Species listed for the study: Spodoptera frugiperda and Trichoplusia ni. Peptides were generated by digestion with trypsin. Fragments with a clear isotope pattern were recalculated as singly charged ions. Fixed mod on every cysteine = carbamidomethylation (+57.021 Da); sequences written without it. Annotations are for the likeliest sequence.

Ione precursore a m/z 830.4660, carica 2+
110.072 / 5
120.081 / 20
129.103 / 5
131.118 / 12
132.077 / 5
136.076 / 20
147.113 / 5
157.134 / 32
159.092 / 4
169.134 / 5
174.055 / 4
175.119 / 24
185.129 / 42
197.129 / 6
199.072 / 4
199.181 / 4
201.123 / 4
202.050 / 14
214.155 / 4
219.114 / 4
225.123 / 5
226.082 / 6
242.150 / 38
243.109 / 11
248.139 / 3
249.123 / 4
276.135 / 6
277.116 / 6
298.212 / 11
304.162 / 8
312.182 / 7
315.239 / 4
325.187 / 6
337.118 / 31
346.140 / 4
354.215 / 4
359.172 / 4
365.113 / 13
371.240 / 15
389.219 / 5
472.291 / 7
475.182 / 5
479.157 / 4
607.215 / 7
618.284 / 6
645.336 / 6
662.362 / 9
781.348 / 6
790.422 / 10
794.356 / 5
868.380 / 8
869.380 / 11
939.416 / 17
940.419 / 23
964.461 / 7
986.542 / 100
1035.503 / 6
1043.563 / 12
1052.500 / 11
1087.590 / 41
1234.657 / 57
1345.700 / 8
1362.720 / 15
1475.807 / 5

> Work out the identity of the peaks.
{"y1+ +R": 175.119, "y3+ +PV": 371.240, "y4+ +T": 472.291, "y5+ +W[Trp->Kynurenin]": 662.362, "y6+ +Q": 790.422, "y8+ +PV": 986.542, "y9+ +T": 1087.590, "y10+ +F": 1234.657, "y11+ +Q": 1362.720, "y12+ +L": 1475.807, "b2+ +AI": 185.129, "b3+ +L": 298.212, "y3-NH3+": 354.215, "y5-NH3+": 645.336, "y11-NH3+": 1345.700, "a2+": 157.134, "internal PV-CO": 169.134, "internal PV": 197.129, "internal LQ-CO": 214.155, "internal LQ": 242.150, "internal QF-CO": 248.139, "internal FT": 249.123, "internal QF": 276.135, "internal PVQ": 325.187, "internal LQF": 389.219, "immonium F": 120.081, "immonium W": 159.092}

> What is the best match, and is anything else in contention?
{"AILQFTPVQW[Trp->Kynurenin]TPVR": "90%"}

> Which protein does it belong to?
Phosphatidylserine synthase (LOC118273108, A0A9R0EMZ2, Spodoptera frugiperda), residues 265 to 278 (not unique: other genes encoding it, 1).

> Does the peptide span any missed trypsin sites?
Count: 0.

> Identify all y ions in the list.
y1, y3, y4, y5, y6, y8, y9, y10, y11 and y12.

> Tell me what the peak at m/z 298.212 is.
m/z 298.212: b3+, the first 3 residues (AIL), charge 1+.